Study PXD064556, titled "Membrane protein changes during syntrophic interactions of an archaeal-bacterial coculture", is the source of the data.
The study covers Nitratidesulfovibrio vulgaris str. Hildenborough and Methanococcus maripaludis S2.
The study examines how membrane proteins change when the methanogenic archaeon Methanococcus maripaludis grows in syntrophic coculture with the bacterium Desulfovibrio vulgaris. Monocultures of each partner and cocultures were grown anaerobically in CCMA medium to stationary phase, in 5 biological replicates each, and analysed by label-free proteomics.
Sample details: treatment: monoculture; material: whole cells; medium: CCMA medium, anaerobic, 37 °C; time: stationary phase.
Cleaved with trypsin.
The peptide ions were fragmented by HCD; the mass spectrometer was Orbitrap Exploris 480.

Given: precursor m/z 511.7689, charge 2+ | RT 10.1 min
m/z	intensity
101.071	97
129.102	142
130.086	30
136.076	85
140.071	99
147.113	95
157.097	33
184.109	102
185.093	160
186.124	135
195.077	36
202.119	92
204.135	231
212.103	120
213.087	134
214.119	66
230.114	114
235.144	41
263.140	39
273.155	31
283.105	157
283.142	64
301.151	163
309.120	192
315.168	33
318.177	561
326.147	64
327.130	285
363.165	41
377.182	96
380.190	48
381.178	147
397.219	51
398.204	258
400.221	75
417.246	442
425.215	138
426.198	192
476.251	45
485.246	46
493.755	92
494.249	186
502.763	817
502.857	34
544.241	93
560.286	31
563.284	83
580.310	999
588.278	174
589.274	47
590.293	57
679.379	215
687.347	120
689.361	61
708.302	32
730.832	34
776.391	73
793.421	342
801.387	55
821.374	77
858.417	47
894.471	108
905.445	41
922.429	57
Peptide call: QTNVYVNGK
P(correct): 0.99
Molecular formula: C44H71N13O15
Calculated monoisotopic mass: 1021.5193 Da
Precursor mass error: +3.9 ppm
Matched intensity: 74%
Cleavages seen: 8 of 8
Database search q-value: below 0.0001
Neutral mass: 1021.523 Da
Peak assignments:
* 101.071 = a1
* 129.102 = y1-H2O
* 130.086 = y1-NH3
* 136.076 = Imm-Y
* 147.113 = y1
* 186.124 = y2-H2O
* 202.119 = a2
* 204.135 = y2
* 212.103 = b2-H2O
* 213.087 = b2-NH3
* 214.119 = int(NV)
* 230.114 = b2
* 235.144 = int(VY-CO)
* 263.140 = int(VY)
* 301.151 = y3-NH3
* 315.168 = int(TNV)
* 318.177 = y3
* 326.147 = b3-H2O
* 327.130 = b3-NH3
* 377.182 = int(NVY)
* 400.221 = y4-NH3
* 417.246 = y4
* 425.215 = b4-H2O
* 426.198 = b4-NH3
* 476.251 = int(NVYV)
* 502.763 = parent-H2O^2
* 563.284 = y5-NH3
* 580.310 = y5
* 588.278 = b5-H2O
* 679.379 = y6
* 687.347 = b6-H2O
* 776.391 = y7-NH3
* 793.421 = y7
* 801.387 = b7-H2O
* 858.417 = b8-H2O
* 894.471 = y8